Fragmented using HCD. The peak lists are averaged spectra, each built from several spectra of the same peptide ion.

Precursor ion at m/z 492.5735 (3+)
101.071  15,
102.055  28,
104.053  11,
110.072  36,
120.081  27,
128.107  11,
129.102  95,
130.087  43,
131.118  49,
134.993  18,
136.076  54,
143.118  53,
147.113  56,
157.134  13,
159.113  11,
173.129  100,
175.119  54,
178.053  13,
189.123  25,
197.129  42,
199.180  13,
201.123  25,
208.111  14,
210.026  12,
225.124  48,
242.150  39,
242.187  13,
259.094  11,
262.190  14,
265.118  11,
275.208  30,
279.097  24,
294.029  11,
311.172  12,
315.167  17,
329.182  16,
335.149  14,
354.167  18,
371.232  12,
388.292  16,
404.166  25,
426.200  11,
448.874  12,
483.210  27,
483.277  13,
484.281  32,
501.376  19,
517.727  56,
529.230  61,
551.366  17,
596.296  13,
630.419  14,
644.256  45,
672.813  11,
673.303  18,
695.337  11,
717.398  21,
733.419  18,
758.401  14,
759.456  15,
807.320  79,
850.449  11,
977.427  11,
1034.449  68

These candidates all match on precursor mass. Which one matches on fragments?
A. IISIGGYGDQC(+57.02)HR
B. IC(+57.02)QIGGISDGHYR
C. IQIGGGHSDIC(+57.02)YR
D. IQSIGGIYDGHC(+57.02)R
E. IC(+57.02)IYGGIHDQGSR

Candidate D, IQSIGGIYDGHC(+57.02)R. Matched ions (b and y): 1 for A, 1 for B, 2 for C, 12 for D and 1 for E.

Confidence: 99%
Annotation: 101.071: imm. Q | 110.072: imm. H | 136.076: imm. Y | 175.119: y1 | 225.124: b2-NH3 | 242.150: b2 | 265.118: y4^2 | 311.172: b3-H2O | 315.167: SIGG internal | 329.182: b3 | 335.149: y2 | 404.166: y6^2 | 517.727: y9^2 | 529.230: y4 | 644.256: y5 | 672.813: y12-H2O^2 | 673.303: y12-NH3^2 | 807.320: y6 | 977.427: y8 | 1034.449: y9